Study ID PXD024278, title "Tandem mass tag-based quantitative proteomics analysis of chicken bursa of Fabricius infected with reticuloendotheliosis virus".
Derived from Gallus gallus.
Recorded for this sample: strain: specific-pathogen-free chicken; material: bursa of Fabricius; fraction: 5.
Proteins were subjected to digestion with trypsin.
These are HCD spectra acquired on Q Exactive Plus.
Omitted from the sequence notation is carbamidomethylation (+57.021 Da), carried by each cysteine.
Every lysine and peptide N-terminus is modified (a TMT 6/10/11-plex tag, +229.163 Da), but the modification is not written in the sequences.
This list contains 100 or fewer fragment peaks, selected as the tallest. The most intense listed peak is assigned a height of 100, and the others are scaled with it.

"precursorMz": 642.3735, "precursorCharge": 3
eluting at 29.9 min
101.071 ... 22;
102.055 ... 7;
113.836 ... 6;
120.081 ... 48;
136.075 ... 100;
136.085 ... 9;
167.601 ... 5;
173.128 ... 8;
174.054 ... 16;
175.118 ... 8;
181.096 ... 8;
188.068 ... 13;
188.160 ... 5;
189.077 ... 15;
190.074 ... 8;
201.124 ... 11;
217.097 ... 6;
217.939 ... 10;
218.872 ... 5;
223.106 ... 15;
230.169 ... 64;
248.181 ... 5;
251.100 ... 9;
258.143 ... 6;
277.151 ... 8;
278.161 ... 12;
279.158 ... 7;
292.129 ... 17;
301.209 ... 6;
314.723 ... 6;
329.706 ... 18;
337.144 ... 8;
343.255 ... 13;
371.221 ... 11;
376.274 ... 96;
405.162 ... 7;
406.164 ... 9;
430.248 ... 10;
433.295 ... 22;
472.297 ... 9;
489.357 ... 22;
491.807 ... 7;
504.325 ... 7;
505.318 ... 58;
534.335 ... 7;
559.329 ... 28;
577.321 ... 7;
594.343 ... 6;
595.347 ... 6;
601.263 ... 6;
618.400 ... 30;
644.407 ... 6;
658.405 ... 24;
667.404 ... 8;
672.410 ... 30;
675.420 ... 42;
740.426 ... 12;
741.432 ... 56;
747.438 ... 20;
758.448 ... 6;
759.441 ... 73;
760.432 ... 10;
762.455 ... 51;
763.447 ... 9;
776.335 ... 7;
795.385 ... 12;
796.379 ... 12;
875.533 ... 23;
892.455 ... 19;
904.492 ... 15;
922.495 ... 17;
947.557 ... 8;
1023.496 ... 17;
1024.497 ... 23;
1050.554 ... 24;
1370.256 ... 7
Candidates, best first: {"IESLSYQLSGLQ(deam)K": "99%"}
PTMs: deamidation on Q12
Formula: C81[13C]8H147N17[15N]2O27
Precursor mass error: +3.3 ppm
Bonds covered: 12 of 12
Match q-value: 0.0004
From protein: Lamin-B2 (LMNB2, A0A3Q2U596)
Protein positions: 351-363
Organism: Gallus gallus
Neutral mass: 1924.099 Da
Marked peaks: 376.27 y1; 505.32 y2; 618.40 y3; 675.42 y4; 762.46 y5; 875.53 y6; 343.26 b1; 472.30 b2; 559.33 b3; 672.41 b4; 759.44 b5; 922.50 b6; 1050.55 b7; 658.41 y4-NH3; 329.71 y4-NH3 2+; 741.43 b5-H2O; 904.49 b6-H2O; 173.13 int. SL-CO; 201.12 int. SL; 223.11 int. SY-CO; 251.10 int. SY; 258.14 int. LSG; 292.13 int. YQ; 101.07 immonium Q; 102.06 immonium E; 136.08 immonium Y; 230.17 whole tag